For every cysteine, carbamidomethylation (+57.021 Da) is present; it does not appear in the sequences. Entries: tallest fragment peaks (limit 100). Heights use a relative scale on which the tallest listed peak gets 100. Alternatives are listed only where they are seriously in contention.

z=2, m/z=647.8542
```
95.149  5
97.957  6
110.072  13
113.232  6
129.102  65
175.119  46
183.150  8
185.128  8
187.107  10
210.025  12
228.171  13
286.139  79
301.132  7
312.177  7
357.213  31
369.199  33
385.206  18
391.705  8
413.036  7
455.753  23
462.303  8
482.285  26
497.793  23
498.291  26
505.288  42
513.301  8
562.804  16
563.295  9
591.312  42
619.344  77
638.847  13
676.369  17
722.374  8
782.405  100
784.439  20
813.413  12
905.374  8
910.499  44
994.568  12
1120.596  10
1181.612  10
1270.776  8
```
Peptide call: IGDVKYHLGHR
Confidence in the match: firm
Not ruled out: none close
PTMs: none
Calculated monoisotopic mass: 1293.6942 Da
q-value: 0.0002
Measured neutral mass: 1293.694 Da
Assigned peaks: 110.072 is immonium H; 175.119 is y1; 228.171 is internal-VK; 286.139 is b3; 301.132 is internal-YH; 312.177 is y2; 357.213 is a4; 369.199 is y3; 385.206 is b4; 391.705 is y6++; 455.753 is y7++; 482.285 is y4; 505.288 is y8++; 513.301 is b5; 562.804 is y9++; 591.312 is y10++; 619.344 is y5; 638.847 is precursor-H2O++; 676.369 is b6; 782.405 is y6; 910.499 is y7; 1120.596 is b10; 1181.612 is y10

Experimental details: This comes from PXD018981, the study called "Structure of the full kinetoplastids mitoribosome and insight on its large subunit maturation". The study's record names Leishmania tarentolae and Trypanosoma cruzi cruzi. The proteins had been digested by trypsin. MS instrument: Q Exactive.